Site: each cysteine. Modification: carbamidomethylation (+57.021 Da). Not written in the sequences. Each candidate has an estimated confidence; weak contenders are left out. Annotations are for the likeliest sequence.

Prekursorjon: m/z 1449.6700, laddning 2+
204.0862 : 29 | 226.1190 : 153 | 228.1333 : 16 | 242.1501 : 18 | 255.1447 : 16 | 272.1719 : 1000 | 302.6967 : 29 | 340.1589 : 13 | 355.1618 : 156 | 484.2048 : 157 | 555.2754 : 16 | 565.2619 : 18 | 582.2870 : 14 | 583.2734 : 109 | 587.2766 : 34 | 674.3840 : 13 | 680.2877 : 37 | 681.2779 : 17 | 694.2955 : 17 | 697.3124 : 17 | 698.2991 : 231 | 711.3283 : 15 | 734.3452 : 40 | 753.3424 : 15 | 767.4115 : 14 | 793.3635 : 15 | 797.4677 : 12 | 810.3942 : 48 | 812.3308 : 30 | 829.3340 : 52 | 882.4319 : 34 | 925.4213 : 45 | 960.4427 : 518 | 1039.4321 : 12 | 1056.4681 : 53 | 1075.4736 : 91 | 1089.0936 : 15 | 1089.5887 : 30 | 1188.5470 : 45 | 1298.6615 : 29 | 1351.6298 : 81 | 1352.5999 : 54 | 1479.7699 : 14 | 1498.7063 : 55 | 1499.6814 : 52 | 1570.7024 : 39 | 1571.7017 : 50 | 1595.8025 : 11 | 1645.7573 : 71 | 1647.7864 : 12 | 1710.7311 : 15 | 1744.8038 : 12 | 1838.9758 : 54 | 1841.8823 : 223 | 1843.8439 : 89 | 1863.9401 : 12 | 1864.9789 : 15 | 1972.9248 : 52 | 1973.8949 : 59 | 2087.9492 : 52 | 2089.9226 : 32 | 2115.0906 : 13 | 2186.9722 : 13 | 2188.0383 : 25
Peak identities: 272.1719 [y2 +PR]; 587.2766 [y5 +AED]; 734.3452 [y6 +F]; 960.4427 [y8 +PE]; 1075.4736 [y9 +D]; 1188.5470 [y10 +I]; 1351.6298 [y11 +Y]; 1498.7063 [y12 +F]; 1645.7573 [y13 +F]; 1744.8038 [y14 +V]; 1841.8823 [y15 +P]; 1972.9248 [y16 +M]; 2087.9492 [y17 +D]; 2186.9722 [y18 +V]; 228.1333 [b2 +LN]; 582.2870 [b5 +PQE]; 711.3283 [b6 +E]; 810.3942 [b7 +V]; 925.4213 [b8 +D]; 1056.4681 [b9 +M]; 255.1447 [y2-NH3]; 565.2619 [b5-NH3]; 694.2955 [b6-NH3]; 793.3635 [b7-NH3]; 1039.4321 [b9-NH3]; 226.1190 [internal PQ]; 340.1589 [internal NPQ]; 355.1618 [internal PQE]; 484.2048 [internal PQEE]; 583.2734 [internal PQEEV]; 698.2991 [internal PQEEVD]; 767.4115 [internal PVFFYI]
Putative peptide: LNPQEEVDMPVFFYIDPEFAEDPR as its M+1 isotope
Match probability: 90%
Calculated monoisotopic mass: 2896.3266 Da
Matched intensity: 78%
Bonds covered: 16 of 23
Organism: Homo sapiens

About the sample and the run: Source species: Homo sapiens. Cleaved with trypsin. The spectra were recorded with HCD fragmentation.